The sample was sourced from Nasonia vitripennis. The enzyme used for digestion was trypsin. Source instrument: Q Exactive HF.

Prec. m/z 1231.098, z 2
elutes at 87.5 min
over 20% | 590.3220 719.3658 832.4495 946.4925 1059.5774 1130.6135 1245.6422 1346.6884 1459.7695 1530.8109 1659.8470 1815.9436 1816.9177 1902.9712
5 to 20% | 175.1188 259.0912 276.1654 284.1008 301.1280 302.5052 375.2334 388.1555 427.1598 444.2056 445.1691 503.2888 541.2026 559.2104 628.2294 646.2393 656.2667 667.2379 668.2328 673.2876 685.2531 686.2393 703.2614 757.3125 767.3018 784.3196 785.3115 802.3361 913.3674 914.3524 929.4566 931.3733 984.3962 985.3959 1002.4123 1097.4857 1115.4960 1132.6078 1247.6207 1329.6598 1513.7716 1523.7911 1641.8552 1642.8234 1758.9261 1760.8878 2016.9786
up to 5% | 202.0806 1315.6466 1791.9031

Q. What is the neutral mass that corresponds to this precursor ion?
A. Neutral mass = 2 × (m/z − 1.00728) = 2460.181 Da.

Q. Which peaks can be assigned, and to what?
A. y_1 = 175.1188, internal NS = 202.0806, b_2 = 259.0912, y_2 = 276.1654, internal WN = 301.1280, y_3 = 375.2334, b_3-18 = 427.1598, internal NLES = 444.2056, b_3 = 445.1691, y_4 = 503.2888, b_4-18 = 541.2026, b_4 = 559.2104, y_5 = 590.3220, b_5-18 = 628.2294, b_5 = 646.2393, b_6-18 = 685.2531, b_6-17 = 686.2393, b_6 = 703.2614, y_6 = 719.3658, b_7-18 = 784.3196, b_7-17 = 785.3115, b_7 = 802.3361, y_7 = 832.4495, b_8-18 = 913.3674, b_8-17 = 914.3524, y_8-17 = 929.4566, b_8 = 931.3733, y_8 = 946.4925, b_9-18 = 984.3962, b_9-17 = 985.3959, b_9 = 1002.4123, y_9 = 1059.5774, b_10-18 = 1097.4857, b_10 = 1115.4960, y_10 = 1130.6135, y_11 = 1245.6422, y_12-17 = 1329.6598, y_12 = 1346.6884, y_13 = 1459.7695, y_14-17 = 1513.7716, y_14 = 1530.8109, y_15-18 = 1641.8552, y_15-17 = 1642.8234, y_15 = 1659.8470, y_16 = 1758.9261, y_17 = 1815.9436, y_18 = 1902.9712

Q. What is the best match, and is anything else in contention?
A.
* EEWNSGVEALTDALNLESQVTR [confident, 99%]

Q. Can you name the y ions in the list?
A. y1, y2, y3, y4, y5, y6, y7, y8, y9, y10, y11, y12, y13, y14, y15, y16, y17 and y18.

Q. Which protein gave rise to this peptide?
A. Ferritin (100116376, A0A7M6UVZ8), residues 122 to 143.

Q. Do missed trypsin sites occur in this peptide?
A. Missed cleavages: none.

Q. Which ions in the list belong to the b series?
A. b2, b3, b4, b5, b6, b7, b8, b9 and b10.